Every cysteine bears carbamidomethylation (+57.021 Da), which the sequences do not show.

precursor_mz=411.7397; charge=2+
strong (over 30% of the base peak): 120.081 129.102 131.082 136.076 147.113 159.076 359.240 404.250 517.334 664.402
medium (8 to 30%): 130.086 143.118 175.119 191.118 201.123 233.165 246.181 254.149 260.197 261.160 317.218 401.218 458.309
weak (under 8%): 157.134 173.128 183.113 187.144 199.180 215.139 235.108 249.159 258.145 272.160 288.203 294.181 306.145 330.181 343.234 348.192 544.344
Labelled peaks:
mz,ion
120.081,immonium F
131.082,a(2)
129.102,y(1)-H2O
404.250,y(4)
664.402,y(6)
517.334,y(5)
147.113,y(1)
159.076,b(2)
233.165,internal FL-CO
246.181,y(2)
130.086,y(1)-NH3
254.149,internal LSA-H2O
201.123,internal LS
261.160,internal FL
401.218,b(4)-H2O
317.218,y(3)
258.145,internal SAV
183.113,internal LS-H2O
173.128,internal LS-CO
330.181,internal FLS-H2O
306.145,b(3)
348.192,internal FLS
272.160,internal LSA
Candidate sequences:
#1 SAFLSAVK [confident]
Formula: C38H63N9O11; Theoretical neutral mass: 821.4647 Da; Share of listed intensity explained: 76%; Measured neutral mass: 821.465 Da

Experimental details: Recorded for this sample: organism: human gut microbiota; material: fecal microbes (stool). Proteolytic enzyme: trypsin. Acquisition: HCD on Orbitrap Fusion.